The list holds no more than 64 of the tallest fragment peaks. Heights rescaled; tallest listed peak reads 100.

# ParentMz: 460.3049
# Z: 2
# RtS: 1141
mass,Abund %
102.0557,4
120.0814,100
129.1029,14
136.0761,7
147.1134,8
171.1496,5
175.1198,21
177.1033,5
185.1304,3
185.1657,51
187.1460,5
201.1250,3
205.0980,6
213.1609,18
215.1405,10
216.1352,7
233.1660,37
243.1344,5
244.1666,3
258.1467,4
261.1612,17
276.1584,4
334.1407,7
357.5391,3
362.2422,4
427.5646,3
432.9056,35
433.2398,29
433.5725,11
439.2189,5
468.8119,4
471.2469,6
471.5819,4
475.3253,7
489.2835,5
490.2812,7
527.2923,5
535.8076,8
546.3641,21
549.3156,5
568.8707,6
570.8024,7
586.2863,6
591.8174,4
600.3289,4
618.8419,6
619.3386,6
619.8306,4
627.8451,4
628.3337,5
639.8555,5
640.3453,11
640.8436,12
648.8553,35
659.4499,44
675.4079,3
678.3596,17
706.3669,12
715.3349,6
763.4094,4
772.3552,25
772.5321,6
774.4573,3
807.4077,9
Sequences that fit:
1. FLIALSKK (98%)
PTMs: none; Formula: C45H78N10O10; Calculated monoisotopic mass: 918.5902 Da; Explained intensity: 35%; Bond coverage: 6 of 7; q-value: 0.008; Species: Acididesulfobacillus acetoxydans; Precursor neutral mass: 918.595 Da
Assigned peaks:
ion	m/z
immonium F	120.0814
y1-18	129.1029
y1	147.1134
a2	233.1660
b2	261.1612
y3	362.2422
y4	475.3253
y5	546.3641
y6	659.4499
y7	772.5321
Likely co-fragmented peptide: FGEFYEK (2+, m/z 460.22): b2 205.0980, y2 276.1584, b3 334.1407, y3 439.2189, y4 586.2863, y5 715.3349, y6 772.3552

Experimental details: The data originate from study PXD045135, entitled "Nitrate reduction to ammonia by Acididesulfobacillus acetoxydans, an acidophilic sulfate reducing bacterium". The biological source of the sample is Acididesulfobacillus acetoxydans. Cells sonicated, proteins reduced, alkylated, captured by protein aggregation capture, trypsin digested, C8 cleanup; nanoLC EASY-nLC1000 C18 50 min gradient, Orbitrap Exploris 480 DDA, MaxQuant LFQ. Sample details: strain: DSM 29876; material: cells; medium: anoxic basal medium with glycerol and yeast extract; time: mid-exponential phase; treatment: nitrate as electron acceptor (20 mM nitrate). Enzyme: trypsin. Data were collected with HCD fragmentation on Orbitrap Exploris 480.